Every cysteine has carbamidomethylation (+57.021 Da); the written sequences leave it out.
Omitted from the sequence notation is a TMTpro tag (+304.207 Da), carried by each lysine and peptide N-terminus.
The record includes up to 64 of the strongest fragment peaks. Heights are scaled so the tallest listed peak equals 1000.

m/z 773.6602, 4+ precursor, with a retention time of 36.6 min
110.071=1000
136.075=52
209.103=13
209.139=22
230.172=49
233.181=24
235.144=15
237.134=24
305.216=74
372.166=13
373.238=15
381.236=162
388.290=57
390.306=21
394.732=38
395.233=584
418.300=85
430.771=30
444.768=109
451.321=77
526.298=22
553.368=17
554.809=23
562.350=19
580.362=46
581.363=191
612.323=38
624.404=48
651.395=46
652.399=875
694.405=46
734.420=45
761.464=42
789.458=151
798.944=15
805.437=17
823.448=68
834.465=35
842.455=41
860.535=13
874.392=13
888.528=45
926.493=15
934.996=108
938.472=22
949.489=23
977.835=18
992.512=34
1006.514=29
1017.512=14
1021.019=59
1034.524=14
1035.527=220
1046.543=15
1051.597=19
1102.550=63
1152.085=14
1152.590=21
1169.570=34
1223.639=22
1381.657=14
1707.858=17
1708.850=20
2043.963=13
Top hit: LYAHVYGN(deam)GQSEKPDENEK
Match probability: 99%
Formula: C118[13C]21H214N28[15N]6O44
Mass error: +1.2 ppm
Matched intensity: 86%
Cleavages seen: 17 of 18
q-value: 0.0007
Protein: Tetratricopeptide repeat protein 27 (TTC27, Q6P3X3)
Taxon: Homo sapiens
Order not shown by the fragments: G9-Q10
Assigned peaks: 110.071 = immonium H; 136.075 = immonium Y; 209.103 = int(AH); 209.139 = int(HV-CO); 237.134 = int(HV); 305.216 = cleaved tag; 372.166 = int(YAH); 390.306 = a(1); 395.233 = b(4) 2+; 418.300 = b(1); 444.768 = b(5) 2+; 451.321 = y(1); 526.298 = b(6) 2+; 553.368 = a(2); 554.809 = b(7) 2+; 562.350 = y(2)-H2O; 580.362 = y(2); 581.363 = b(2); 612.323 = b(8) 2+; 624.404 = a(3); 652.399 = b(3); 694.405 = y(3); 734.420 = y(7) 2+; 761.464 = a(4); 789.458 = b(4); 798.944 = y(8) 2+; 805.437 = y(4)-H2O; 823.448 = y(4); 842.455 = y(9) 2+; 860.535 = a(5); 888.528 = b(5); 934.996 = y(11) 2+; 938.472 = y(5); 992.512 = y(12) 2+; 1017.512 = y(6)-H2O; 1021.019 = y(13) 2+; 1035.527 = y(6); 1051.597 = b(6); 1102.550 = y(14) 2+; 1152.085 = y(15) 2+; 1152.590 = y(15) 2+ M+1; 1223.639 = b(8)

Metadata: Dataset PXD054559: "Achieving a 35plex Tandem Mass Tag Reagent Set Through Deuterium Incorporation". Organism of origin: Homo sapiens. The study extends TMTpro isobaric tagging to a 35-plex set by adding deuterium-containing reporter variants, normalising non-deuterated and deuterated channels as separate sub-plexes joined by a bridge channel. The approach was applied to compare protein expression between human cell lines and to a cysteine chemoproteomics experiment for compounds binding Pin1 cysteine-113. Peptides were generated by digestion with trypsin. Fragmented using HCD.